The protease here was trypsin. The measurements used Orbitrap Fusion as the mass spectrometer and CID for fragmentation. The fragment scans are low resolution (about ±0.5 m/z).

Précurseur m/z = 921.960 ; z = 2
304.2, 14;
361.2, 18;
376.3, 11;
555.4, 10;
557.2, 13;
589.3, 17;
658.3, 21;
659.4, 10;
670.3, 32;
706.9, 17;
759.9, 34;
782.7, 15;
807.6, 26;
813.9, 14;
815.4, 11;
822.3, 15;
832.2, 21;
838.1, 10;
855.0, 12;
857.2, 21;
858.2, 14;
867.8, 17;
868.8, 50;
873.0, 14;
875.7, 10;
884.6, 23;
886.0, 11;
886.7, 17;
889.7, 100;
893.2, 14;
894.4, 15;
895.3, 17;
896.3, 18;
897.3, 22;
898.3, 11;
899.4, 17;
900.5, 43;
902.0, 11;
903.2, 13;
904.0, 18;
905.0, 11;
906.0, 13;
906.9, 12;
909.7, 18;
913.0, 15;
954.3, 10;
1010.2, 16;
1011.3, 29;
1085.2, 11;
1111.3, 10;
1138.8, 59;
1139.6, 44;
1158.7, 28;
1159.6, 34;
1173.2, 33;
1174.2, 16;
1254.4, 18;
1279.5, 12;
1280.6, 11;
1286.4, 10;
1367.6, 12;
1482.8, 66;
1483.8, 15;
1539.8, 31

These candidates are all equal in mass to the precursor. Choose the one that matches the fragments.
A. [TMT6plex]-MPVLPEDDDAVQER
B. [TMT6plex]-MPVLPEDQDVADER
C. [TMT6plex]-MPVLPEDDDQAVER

The answer is [TMT6plex]-MPVLPEDQDVADER, option B. Count the b and y ions that match: 11 for A, 14 for B and 11 for C.

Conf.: confident
Interpreted peaks: 304.2: y2, 589.3: y5, 832.2: y7, 1173.2: y10, 1286.4: y11, 1482.8: y13, 361.2: b1, 557.2: b3, 670.3: b4, 896.3: b6, 1011.3: b7, 1139.6: b8, 1254.4: b9, 1539.8: b12, 1367.6: y12-H2O, 913.0: prec-H2O 2+, 1174.2: y10 M+1, 1483.8: y13 M+1